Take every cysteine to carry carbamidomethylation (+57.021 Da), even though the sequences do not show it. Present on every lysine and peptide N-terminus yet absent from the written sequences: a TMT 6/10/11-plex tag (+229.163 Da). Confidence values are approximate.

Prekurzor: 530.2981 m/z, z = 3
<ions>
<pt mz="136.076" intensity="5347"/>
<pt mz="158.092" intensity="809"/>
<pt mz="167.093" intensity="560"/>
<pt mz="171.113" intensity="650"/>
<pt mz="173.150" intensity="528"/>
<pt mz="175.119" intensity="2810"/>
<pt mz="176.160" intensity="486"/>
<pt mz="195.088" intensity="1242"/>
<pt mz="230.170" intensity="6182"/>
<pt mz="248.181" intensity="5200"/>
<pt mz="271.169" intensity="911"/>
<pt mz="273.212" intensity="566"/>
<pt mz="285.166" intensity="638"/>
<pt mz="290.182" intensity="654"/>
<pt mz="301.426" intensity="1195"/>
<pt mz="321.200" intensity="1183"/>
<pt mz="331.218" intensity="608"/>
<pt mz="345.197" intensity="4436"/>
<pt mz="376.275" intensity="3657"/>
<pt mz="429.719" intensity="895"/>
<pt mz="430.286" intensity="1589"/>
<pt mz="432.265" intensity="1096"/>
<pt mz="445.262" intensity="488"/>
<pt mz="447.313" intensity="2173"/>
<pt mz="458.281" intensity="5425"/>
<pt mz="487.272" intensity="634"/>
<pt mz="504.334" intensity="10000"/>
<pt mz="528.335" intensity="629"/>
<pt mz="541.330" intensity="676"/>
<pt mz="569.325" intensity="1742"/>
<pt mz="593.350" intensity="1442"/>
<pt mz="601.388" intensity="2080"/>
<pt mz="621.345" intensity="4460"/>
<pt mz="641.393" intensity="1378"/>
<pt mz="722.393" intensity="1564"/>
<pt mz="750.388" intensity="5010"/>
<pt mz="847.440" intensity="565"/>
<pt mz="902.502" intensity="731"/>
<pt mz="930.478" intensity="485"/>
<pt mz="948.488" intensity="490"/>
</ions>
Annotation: 376.275 y1 +K | 447.313 y2 +A | 504.334 y3 +G | 641.393 y4 +H | 321.200 y4^2 | 345.197 b1 +D | 458.281 b2 +L | 621.345 b3 +Y | 750.388 b4 +E | 847.440 b5 +P | 948.488 b6 +T | 930.478 b6-H2O | 430.286 a2 | 593.350 a3 | 722.393 a4 | 167.093 internal HG-CO | 195.088 internal HG | 136.076 Y immonium | 230.170 intact tag
Shortlist:
1. DLYEPTHGAK, probability 99%
Formula: C66[13C]8H115N15[15N]2O21
Mass error: +3.9 ppm
Matched intensity: 70%
From protein: Bifunctional 3'-phosphoadenosine 5'-phosphosulfate synthase 1 (Papss1, Q60967)
Location: 535-544
Taxon: Mus musculus
Precursor neutral mass: 1587.872 Da

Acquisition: Origin (species): Mus musculus. Conditions of this sample: run type: fraction series; material: hippocampus; time: 12 months of age; extract: RIPA-insoluble fraction (8 M urea, 2% SDS); tmt mix: wild type and N40K transgenic; fraction: 35. The proteins underwent trypsin digestion. Acquisition details: instrument Q Exactive HF, fragmentation HCD.